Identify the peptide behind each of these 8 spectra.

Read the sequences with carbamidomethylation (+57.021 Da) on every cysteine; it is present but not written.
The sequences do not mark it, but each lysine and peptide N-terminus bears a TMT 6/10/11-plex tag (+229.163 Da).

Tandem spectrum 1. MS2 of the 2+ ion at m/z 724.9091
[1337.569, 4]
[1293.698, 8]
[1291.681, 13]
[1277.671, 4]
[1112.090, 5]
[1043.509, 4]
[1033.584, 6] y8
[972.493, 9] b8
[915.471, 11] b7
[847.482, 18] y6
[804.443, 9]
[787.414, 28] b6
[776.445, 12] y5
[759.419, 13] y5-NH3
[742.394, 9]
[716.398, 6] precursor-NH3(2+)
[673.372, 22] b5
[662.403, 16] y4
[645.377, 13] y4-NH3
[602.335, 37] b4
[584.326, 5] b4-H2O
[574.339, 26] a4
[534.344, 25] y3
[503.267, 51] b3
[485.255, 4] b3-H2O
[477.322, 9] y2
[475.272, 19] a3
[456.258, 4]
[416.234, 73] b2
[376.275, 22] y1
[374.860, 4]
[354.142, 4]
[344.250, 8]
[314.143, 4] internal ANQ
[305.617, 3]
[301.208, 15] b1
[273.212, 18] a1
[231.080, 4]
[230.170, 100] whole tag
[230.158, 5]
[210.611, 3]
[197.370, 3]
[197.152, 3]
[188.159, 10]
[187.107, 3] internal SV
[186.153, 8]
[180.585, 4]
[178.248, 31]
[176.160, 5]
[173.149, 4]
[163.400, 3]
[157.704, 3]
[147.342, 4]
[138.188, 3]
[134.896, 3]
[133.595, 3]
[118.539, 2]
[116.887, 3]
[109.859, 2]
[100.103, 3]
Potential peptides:
#1 ADSVANQGTK [firm]
Protein: Ribosome-binding protein 1 (RRBP1, Q9P2E9)

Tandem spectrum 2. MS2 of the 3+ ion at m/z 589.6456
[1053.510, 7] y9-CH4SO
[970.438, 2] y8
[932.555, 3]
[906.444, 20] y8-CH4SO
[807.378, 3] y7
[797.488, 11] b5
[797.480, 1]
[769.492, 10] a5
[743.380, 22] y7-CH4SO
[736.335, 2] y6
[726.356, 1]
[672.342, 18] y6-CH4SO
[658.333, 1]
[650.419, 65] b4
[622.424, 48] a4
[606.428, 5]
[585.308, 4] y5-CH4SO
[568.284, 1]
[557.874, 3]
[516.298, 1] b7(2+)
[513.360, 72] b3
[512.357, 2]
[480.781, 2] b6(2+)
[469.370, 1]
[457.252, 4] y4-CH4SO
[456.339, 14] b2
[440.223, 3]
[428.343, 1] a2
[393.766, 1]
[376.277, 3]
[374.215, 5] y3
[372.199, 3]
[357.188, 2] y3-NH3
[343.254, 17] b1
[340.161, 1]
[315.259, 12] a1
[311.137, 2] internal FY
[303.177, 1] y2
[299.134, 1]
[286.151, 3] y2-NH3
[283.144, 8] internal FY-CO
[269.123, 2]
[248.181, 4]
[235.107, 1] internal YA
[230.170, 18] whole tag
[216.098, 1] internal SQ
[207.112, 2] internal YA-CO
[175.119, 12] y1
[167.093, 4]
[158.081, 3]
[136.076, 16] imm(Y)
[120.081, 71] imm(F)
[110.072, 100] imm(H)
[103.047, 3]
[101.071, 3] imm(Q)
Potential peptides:
#1 IIGHFYASQM[Oxidation]AQR [firm]
Protein: Insulin-like growth factor 2 mRNA-binding protein 1 (IGF2BP1, Q9NZI8)

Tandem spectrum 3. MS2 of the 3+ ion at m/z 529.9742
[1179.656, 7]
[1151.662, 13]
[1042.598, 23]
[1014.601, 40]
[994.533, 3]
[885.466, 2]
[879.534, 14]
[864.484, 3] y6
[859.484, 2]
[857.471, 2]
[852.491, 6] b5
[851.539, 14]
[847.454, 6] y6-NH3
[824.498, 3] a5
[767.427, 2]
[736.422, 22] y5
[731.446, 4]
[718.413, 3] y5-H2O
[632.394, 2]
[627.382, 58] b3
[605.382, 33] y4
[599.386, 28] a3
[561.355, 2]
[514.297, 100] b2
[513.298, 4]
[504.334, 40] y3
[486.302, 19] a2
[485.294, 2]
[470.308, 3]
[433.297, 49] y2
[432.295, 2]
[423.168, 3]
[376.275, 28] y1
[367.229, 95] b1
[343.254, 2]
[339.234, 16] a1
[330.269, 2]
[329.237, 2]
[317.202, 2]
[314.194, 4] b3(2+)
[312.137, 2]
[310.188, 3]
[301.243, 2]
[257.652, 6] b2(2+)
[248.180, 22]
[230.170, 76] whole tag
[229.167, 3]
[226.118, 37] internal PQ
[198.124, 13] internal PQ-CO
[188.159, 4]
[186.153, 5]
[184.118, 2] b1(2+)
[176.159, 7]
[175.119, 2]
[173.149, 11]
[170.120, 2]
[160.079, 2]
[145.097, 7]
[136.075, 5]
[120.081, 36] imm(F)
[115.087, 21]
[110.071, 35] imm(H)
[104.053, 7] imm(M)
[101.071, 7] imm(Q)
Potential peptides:
#1 HFIPQMTAGK [firm]
Protein: Long-chain specific acyl-CoA dehydrogenase, mitochondrial (ACADL, P28330)

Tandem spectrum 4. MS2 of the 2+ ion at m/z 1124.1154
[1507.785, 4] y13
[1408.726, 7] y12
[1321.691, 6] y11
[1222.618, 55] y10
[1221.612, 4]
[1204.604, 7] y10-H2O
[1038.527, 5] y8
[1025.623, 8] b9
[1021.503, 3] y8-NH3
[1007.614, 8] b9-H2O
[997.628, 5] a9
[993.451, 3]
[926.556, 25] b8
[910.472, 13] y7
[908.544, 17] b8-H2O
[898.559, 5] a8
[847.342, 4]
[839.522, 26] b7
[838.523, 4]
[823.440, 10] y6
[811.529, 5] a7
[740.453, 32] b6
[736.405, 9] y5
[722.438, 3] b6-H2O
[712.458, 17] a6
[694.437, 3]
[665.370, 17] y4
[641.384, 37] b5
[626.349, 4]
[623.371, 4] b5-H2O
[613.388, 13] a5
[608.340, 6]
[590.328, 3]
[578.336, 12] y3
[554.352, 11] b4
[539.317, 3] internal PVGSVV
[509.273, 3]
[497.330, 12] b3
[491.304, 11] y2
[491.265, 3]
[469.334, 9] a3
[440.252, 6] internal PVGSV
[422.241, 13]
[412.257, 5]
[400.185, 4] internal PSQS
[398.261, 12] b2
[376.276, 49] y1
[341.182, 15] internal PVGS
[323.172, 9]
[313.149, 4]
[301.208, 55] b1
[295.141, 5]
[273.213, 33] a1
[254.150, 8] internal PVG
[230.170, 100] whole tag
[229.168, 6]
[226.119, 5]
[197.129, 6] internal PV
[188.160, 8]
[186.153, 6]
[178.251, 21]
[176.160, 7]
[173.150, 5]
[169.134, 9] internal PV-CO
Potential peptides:
#1 APVGSVVSVPSQSSASSDK [firm]
Protein: Arf-GAP domain and FG repeat-containing protein 1 (AGFG1, P52594)

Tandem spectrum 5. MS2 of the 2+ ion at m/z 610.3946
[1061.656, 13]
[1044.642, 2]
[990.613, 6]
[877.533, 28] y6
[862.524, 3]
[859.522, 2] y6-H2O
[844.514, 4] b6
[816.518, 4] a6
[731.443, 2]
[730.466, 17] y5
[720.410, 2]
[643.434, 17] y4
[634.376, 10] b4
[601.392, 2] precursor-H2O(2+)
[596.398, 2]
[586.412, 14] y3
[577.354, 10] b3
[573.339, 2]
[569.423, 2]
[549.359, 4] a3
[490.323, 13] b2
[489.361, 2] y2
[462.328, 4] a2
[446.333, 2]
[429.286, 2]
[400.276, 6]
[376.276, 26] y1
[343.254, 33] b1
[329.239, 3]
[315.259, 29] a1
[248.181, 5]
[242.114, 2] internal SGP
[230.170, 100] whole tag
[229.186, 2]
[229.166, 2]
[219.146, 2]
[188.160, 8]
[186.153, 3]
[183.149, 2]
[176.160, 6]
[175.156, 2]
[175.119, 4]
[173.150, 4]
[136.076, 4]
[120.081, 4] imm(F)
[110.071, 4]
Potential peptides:
#1 IFSGPLK [firm]
Protein: Zinc phosphodiesterase ELAC protein 2 (ELAC2, Q9BQ52)

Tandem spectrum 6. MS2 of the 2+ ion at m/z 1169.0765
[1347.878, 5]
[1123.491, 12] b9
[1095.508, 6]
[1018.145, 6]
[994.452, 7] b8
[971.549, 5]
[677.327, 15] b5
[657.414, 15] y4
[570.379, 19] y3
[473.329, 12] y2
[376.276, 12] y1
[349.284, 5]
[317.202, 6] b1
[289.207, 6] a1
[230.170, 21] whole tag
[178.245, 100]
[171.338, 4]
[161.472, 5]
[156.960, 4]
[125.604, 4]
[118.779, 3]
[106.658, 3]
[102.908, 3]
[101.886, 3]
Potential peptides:
#1 SASSDTSEELNSQDSPPK [good]
Protein: Na(+)/H(+) exchange regulatory cofactor NHE-RF1 (NHERF1, O14745)

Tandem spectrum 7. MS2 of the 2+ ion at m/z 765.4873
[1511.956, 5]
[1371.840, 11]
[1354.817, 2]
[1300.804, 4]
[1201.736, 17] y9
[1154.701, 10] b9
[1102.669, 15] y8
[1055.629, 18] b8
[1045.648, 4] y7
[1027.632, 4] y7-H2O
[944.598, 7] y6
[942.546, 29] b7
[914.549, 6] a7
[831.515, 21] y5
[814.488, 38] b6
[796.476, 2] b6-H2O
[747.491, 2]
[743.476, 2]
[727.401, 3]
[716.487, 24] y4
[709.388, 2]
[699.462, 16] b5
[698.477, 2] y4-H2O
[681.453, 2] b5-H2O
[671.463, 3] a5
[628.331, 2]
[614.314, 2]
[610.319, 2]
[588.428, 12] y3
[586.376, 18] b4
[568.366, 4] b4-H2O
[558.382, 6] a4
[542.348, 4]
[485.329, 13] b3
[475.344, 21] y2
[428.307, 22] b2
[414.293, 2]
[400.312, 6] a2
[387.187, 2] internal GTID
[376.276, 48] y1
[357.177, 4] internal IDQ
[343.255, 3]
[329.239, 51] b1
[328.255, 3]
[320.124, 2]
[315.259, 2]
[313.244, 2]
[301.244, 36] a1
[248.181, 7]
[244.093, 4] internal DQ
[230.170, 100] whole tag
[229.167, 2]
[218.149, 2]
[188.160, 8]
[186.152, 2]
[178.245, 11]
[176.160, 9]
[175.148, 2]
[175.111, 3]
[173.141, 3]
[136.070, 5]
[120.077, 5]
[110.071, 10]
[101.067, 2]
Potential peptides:
#1 VVGTIDQLVK [firm]
Protein: SURP and G-patch domain-containing protein 2 (SUGP2, Q8IX01)

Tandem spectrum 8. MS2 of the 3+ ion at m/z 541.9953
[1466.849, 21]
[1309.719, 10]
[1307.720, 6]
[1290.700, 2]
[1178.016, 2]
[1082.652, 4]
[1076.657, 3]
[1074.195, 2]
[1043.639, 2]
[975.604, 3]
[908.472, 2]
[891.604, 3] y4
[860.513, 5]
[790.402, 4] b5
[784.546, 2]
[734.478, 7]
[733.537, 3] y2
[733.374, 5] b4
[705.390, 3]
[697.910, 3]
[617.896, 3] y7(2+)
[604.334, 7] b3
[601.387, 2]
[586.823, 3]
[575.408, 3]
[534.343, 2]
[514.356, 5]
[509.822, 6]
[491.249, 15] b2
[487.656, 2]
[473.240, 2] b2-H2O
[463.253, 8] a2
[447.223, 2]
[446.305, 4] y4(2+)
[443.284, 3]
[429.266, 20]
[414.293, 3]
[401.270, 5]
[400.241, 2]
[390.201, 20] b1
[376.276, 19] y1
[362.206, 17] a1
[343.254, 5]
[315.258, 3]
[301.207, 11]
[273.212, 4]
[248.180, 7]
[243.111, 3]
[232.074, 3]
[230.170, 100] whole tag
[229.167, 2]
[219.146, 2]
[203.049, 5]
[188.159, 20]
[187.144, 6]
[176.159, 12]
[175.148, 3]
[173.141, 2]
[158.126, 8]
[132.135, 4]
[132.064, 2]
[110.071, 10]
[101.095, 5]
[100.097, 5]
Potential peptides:
#1 CTLEGTKK [firm]
Protein: SPARC (SPARC, P09486)

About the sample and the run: Sample organism: Homo sapiens. The digest was prepared with trypsin. The instrument in this experiment was Q Exactive.